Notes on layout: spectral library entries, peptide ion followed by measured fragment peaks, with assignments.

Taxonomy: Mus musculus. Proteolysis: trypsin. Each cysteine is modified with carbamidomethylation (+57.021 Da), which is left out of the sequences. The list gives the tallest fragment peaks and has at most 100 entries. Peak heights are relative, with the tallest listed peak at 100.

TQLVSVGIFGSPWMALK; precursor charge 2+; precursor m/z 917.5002
101.071 4 immonium Q
102.055 2
110.071 5
119.081 15
120.081 8 immonium F
129.102 10 y1-H2O
130.086 3 y1-NH3
133.043 2
136.076 4
147.112 8 y1
159.091 2 immonium W
171.112 2 internal GI
173.128 3
175.118 3
185.165 5 internal LV-CO
186.088 2
187.108 2 internal VS
195.076 8
201.123 3
202.118 3 a2
212.103 3 b2-H2O
213.086 3 b2-NH3
213.160 5 internal LV
230.113 100 b2
242.150 4 internal QL
242.186 2 y2-H2O
244.129 2 internal SVG
256.144 3 internal PW-CO
260.198 4 y2
270.108 2
270.144 3
272.125 2
282.181 3 internal LVS-H2O
284.137 5 internal PW
288.117 2
300.191 2 internal LVS
301.165 2
325.187 4 b3-H2O
326.171 3 b3-NH3
329.180 2
331.233 7 y3
339.203 2
341.216 4 internal QLV
343.197 61 b3
357.215 2 internal SVGI
363.165 3
380.194 3
381.177 2
397.244 2
398.203 8
412.220 2
414.270 5 a4
415.180 7 internal PWM
424.254 2 b4-H2O
442.267 8 b4
462.278 7 y4
486.212 9
493.280 3
494.263 4
511.288 12 b5-H2O
517.258 6
529.301 4 b5
551.271 3
559.232 2
568.309 4
571.305 2
599.300 4 internal PWMAL
610.356 3 b6-H2O
648.351 3 y5
667.378 2 b7-H2O
745.407 29 y6
758.418 4
777.342 3
779.362 4
832.433 8 y7
845.444 2
878.434 7
889.458 17 y8
932.475 8
933.492 2
947.455 2
991.518 2
1036.527 19 y9
1045.570 5
1046.559 3
1050.296 3
1050.542 5
1060.545 3
1149.610 4 y10
1173.661 3
1188.639 2 y11-H2O
1206.634 29 y11
1286.736 2
1305.707 6 y12
1306.701 8 y12 isotope
1392.732 14 y13
1393.733 21 y13 isotope
1491.825 4 y14
1492.796 8
1605.898 4
Certainty: 99%

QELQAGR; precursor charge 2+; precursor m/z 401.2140
101.071 21 a1
102.055 15 immonium E
110.071 32
112.087 7 immonium R-NH3
115.087 10
116.071 5
120.081 40
129.066 7
129.102 82
130.086 23
131.118 5
136.075 6
141.066 4
143.118 11
145.061 5
147.113 26
155.081 6
158.092 14 y1-NH3
159.076 6
167.081 5
173.092 8
175.119 60 y1
183.112 6
185.092 6
185.165 9
186.087 5
186.615 4
187.071 6
191.118 15
195.076 12
197.614 18
200.591 5
201.123 6
207.113 18
212.103 19
213.086 12
215.114 5 y2-NH3
219.113 5
226.118 14
230.114 11 a2
232.140 19 y2
238.155 4
240.098 20 b2-H2O
240.134 6
241.081 8 b2-NH3
242.149 10
246.156 20
249.096 5
256.165 14
258.108 7 b2
258.144 7
266.125 15
272.663 5 y5++
283.131 38
285.128 6
286.148 6 y3-NH3
288.203 11
288.666 10
291.644 5
303.177 47 y3
315.203 4
323.145 9
332.193 8
353.181 7 b3-H2O
354.168 8 b3-NH3
359.192 9
361.180 7
371.193 5 b3
372.225 18
383.150 6
383.205 12
383.698 7
386.214 6
392.209 100 precursor-H2O++
394.223 8
413.227 7 y4-H2O
414.208 23 y4-NH3
415.226 5
422.214 60
431.236 41 y4
472.256 16
479.225 5
487.242 9
497.238 5
511.208 9
514.263 9
515.259 6
519.274 7
536.248 17
544.320 56 y5
559.322 5
569.246 14
571.319 14
583.274 12
593.253 5
601.364 5
635.317 8
654.299 4
655.308 7
673.361 10 y6
Certainty: 99%

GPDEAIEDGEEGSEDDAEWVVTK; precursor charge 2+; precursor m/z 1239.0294
126.055 17
127.039 8
127.087 21 a2
129.102 28 y1-H2O
130.065 8
130.086 11 y1-NH3
138.055 93
144.066 7
145.050 9
147.112 39 y1
155.081 26 b2
159.092 61 immonium W
163.059 15
168.065 42
186.076 20
201.086 18 internal EA
204.087 90
213.087 36 internal PD
230.113 13
230.149 12 y2-H2O
248.160 80 y2
270.108 94 b3
274.091 11
286.154 9 internal WV
290.084 10
295.141 9
302.103 8
314.170 9 internal EAI
316.115 17 internal DEA
323.133 11
336.118 23
341.147 8
342.129 46 internal PDE
347.181 8
347.228 100 y3
366.138 28
371.155 15 a4
381.139 44 b4-H2O
383.193 14
399.151 56 b4
408.223 12
413.170 31
424.182 10
425.164 9
431.141 10 internal EDGE
436.219 21
442.194 25 a5
446.296 67 y4
449.199 10
452.178 57 b5-H2O
465.161 7
467.215 14
470.188 78 b5
494.223 7
510.182 15
528.191 8
536.198 8
537.266 20
538.252 21
554.205 8
555.277 68 a6
565.262 41 b6-H2O
581.219 19
583.271 48 b6
599.229 15
632.377 66 y5
684.330 10
686.225 16
712.315 29 b7
761.417 23 y6
827.342 21 b8
832.455 31 y7
947.490 20 y8
989.388 10
995.394 17 b10-H2O
1013.414 14 b10
1062.502 18 y9
1063.527 8
1077.603 9
1109.612 22
1134.376 8
1142.447 15 b11
1191.546 18 y10
1218.544 7
1230.510 8 precursor-NH3++
1278.578 16 y11
1335.604 50 y12
1446.650 8 y13-H2O
1464.655 29 y13
1650.698 38 y15
1651.714 44 y15 isotope
1765.756 24
1766.724 34
1846.717 9
1876.775 9 y17-H2O
1877.764 14 y17-NH3
1894.797 26 y17
1895.761 37
2007.847 8 y18
2008.868 19
Certainty: 99%

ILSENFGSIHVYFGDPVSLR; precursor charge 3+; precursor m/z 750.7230
101.072 2
102.055 3 immonium E
110.071 17 immonium H
120.081 22 immonium F
129.102 13
130.086 2
136.076 14 immonium Y
141.102 3
143.118 3
147.113 5
159.091 3
169.096 3
173.128 7 internal LS-CO
175.119 13 y1
183.113 4 internal LS-H2O
185.164 2
187.144 2
189.087 5 internal SE-CO
197.128 3 internal PV
199.180 86 a2
201.123 8 internal LS
209.139 3 internal HV-CO
215.138 2
216.098 3
217.081 8 internal SE
227.175 32 b2
234.124 3 internal NF-CO
237.134 5 internal HV
251.149 2 internal IH
262.119 2 internal NF
288.203 3 y2
296.196 2 b3-H2O
312.154 2 internal DPV
314.206 4 b3
331.124 6 internal SEN
375.234 4 y3
395.203 3 internal GSIH
450.199 2
458.296 3
478.194 2 internal SENF
494.266 6
540.780 2 b10-H2O++
542.272 2
554.331 2 y5-NH3
571.356 100 y5
604.238 2
605.222 2
641.336 3
643.366 3
645.334 10 y11++
656.318 2
672.431 3
680.397 4
686.381 3 y6
700.298 3
702.376 2
717.315 2
719.313 6
743.403 12 y7
745.392 3 y13++
758.389 3
773.901 8 y14++
785.366 2
804.415 2
844.398 3
847.435 8 y15++
872.384 12
890.472 15 y8
895.945 3 y16-NH3++
904.458 9 y16++
919.447 2
943.471 3
944.463 2 b9-NH3
953.451 2
954.430 2
960.479 4
968.977 5 y17++
971.455 13
974.466 2
976.453 2
985.478 2
1003.488 3 y18-H2O++
1003.986 5 y18-NH3++
1012.496 35 y18++
1017.961 3
1053.535 43 y9
1066.543 2
1069.033 6 y19++
1069.537 10 y19++ isotope
1084.526 3
1106.538 2
1123.513 3
1134.523 4
1152.602 21 y10
1237.557 2
1289.662 22 y11
1402.739 3 y12
1453.628 9
1546.801 3 y14
1567.714 2
Certainty: 99%